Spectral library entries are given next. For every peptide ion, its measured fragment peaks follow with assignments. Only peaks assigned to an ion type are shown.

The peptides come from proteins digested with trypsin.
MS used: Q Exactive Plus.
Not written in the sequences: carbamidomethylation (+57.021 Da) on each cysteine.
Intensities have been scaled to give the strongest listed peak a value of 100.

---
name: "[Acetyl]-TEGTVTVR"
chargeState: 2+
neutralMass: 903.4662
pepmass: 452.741
MZ: [72.081,74.061,84.045,102.055,116.071,144.065,159.076,169.060,173.128,175.119,183.113,187.071,201.124,255.097,257.160,270.108,273.107,274.187,279.174,288.119,288.178,307.684,312.118,330.129,358.209,372.205,375.234,413.166,431.177,443.731,474.303,512.232,575.350,614.361,632.371,743.403,761.415]
ab: [32,65,20,82,29,40,4,6,7,35,2,6,7,42,3,7,5,20,6,3,2,10,1,10,2,4,100,9,4,4,41,1,28,24,83,22,24]
ann: ["imm V","imm T","imm E-H2O","imm E","a1","b1","GT internal","EG-H2O internal","TV-CO internal","y1","TV-H2O internal","EG internal","TV internal","b2-H2O","y2-NH3","EGT-H2O internal","b2","y2","y5-H2O^2+","EGT internal","y5^2+","y6-H2O^2+","b3-H2O","b3","y3-NH3","y7-H2O^2+","y3","b4-H2O","b4","p-H2O^2+","y4","b5-H2O","y5","y6-H2O","y6","y7-H2O","y7"]
Match probability: 99%

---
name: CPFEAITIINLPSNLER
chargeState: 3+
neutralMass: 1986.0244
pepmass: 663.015
MZ: [175.119,200.139,228.134,358.189,534.203,605.239,618.322,715.372,718.322,801.354,819.368,828.457,914.445,932.450,942.496]
ab: [5,5,10,13,3,5,12,100,9,27,15,8,14,8,21]
ann: ["y1","IN-CO internal","IN internal","y6^2+","b4","b5","y5","y6","b6","b7-H2O","b7","y7","b8-H2O","b8","y8"]
Match probability: 99%